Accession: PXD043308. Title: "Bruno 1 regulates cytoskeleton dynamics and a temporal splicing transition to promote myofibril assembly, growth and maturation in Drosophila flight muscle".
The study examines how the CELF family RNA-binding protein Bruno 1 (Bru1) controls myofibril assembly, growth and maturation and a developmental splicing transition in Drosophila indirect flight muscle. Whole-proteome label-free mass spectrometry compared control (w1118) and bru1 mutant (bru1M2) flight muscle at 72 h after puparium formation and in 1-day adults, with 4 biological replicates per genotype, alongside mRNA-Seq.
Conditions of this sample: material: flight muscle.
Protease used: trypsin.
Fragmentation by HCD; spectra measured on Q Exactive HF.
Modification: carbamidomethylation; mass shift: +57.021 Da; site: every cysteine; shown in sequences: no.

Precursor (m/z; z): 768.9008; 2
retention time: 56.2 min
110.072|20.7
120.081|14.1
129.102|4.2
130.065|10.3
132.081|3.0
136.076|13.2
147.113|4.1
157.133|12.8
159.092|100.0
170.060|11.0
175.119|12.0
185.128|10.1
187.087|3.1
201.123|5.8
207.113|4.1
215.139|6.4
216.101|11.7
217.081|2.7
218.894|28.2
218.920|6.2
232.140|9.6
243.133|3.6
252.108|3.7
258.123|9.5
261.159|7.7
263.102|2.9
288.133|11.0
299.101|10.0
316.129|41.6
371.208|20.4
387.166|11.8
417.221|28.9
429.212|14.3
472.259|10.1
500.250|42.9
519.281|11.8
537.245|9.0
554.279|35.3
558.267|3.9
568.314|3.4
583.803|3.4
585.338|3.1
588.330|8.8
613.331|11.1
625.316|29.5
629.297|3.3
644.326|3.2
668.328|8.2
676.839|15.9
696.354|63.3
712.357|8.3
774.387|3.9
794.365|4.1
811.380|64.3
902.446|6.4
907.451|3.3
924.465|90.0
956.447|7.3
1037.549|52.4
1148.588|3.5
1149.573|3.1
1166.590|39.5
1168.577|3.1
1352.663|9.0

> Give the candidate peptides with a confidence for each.
LAWEILDAAHGQGR 99%

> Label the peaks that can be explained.
110.07 → imm(H)
157.13 → a2
159.09 → imm(W)
175.12 → y1
185.13 → b2
215.14 → internal-EI-CO
232.14 → y2
243.13 → internal-EI
258.12 → internal-AW
288.13 → internal-WE-CO
316.13 → internal-WE
371.21 → b3
387.17 → internal-AWE
417.22 → y4
429.21 → internal-WEI
472.26 → a4
500.25 → b4
519.28 → y10++
554.28 → y5
583.80 → y11++
585.34 → a5
613.33 → b5
625.32 → y6
644.33 → b12-H2O++
668.33 → y12-NH3++
676.84 → y12++
696.35 → y7
712.36 → y13++
811.38 → y8
924.47 → y9
1037.55 → y10
1148.59 → y11-H2O
1149.57 → y11-NH3
1166.59 → y11
1352.66 → y12

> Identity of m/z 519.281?
m/z 519.281 is identified as y10++, representing the last 10 residues (ILDAAHGQGR), charge 2+.

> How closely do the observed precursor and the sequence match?
Error +1.7 ppm vs. calculated m/z 768.8995.

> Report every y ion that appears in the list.
y1, y2, y4, y5, y6, y7, y8, y9, y10, y11, y12 and y13.